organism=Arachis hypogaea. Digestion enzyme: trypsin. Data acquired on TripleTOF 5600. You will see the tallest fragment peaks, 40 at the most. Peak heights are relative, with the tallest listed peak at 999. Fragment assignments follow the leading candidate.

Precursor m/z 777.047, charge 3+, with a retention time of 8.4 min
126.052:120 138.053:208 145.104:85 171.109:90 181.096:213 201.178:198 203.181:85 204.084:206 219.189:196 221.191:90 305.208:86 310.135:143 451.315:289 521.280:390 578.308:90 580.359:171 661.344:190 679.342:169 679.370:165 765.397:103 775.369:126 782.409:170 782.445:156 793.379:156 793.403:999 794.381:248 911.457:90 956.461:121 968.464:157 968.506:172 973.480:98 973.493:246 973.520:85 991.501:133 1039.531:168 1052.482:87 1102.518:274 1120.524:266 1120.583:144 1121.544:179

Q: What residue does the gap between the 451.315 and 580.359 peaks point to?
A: Observed difference: 129.044. Matching residue: glutamate (E). Residue mass: 129.043.

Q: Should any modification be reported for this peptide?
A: Yes (an iTRAQ 8-plex tag on the N-terminus and an iTRAQ 8-plex tag on K17).

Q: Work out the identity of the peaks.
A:
451.315  y1+
580.359  y2+
782.409  y4+
911.457  y5+
1039.531  y7+
521.280  b2+
578.308  b3+
679.370  b4+
793.403  b5+
991.501  b7+
1120.524  b8+
765.397  y4-NH3+
661.344  b4-H2O+
973.493  b7-H2O+
1102.518  b8-H2O+

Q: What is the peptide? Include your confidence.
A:
* (itraq8)-TDGTNPTEVAAGESDEK(itraq8) [0.99]

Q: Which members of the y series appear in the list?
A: y1, y2, y4, y5 and y7.

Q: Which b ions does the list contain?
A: b2, b3, b4, b5, b7 and b8.